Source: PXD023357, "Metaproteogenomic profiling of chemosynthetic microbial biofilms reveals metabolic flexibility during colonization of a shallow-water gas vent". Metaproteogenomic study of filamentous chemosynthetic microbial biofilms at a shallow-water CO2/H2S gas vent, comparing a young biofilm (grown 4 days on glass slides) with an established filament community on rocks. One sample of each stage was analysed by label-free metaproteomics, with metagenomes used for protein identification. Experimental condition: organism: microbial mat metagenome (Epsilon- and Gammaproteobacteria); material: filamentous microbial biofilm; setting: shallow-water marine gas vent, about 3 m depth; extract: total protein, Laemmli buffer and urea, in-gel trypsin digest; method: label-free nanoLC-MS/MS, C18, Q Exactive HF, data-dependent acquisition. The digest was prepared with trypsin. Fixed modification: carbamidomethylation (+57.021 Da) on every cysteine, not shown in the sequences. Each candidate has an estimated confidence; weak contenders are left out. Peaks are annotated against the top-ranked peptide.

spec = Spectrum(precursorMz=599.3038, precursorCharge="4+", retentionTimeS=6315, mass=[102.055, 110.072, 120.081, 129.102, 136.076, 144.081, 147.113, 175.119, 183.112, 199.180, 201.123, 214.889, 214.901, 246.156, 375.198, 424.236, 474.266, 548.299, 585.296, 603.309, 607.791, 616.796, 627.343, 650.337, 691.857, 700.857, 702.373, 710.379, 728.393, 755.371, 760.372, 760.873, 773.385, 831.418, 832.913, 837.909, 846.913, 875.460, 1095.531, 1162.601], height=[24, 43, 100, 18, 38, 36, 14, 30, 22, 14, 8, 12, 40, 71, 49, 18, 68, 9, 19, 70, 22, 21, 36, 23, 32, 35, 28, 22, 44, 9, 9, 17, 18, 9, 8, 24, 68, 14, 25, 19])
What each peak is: 175.119 (y1 +R) | 246.156 (y2 +A) | 375.198 (y3 +E) | 474.266 (y4 +V) | 603.309 (y5 +E) | 702.373 (y6 +V) | 831.418 (y7 +E) | 1095.531 (y9 +TY) | 616.796 (y10^2+ +H) | 760.372 (y13^2+ +TSV) | 627.343 (b5) | 728.393 (b6 +T) | 875.460 (b7 +F) | 1162.601 (b10 +TSV) | 650.337 (b11^2+ +H) | 700.857 (b12^2+ +T) | 846.913 (b14^2+ +YE) | 585.296 (y5-H2O) | 607.791 (y10-H2O^2+) | 710.379 (b6-H2O) | 691.857 (b12-H2O^2+) | 773.385 (b13-H2O^2+) | 837.909 (b14-H2O^2+) | 199.180 (a2) | 102.055 (Imm-E) | 110.072 (Imm-H) | 120.081 (Imm-F) | 136.076 (Imm-Y)
Candidates, best first:
  ILREDTFTSVHTYEVEVEAR (0.99)
Precursor mass error: -0.1 ppm | Matched intensity: 82% | Measured neutral mass: 2393.186 Da | Order taken from the database: I1-D5, T8-V10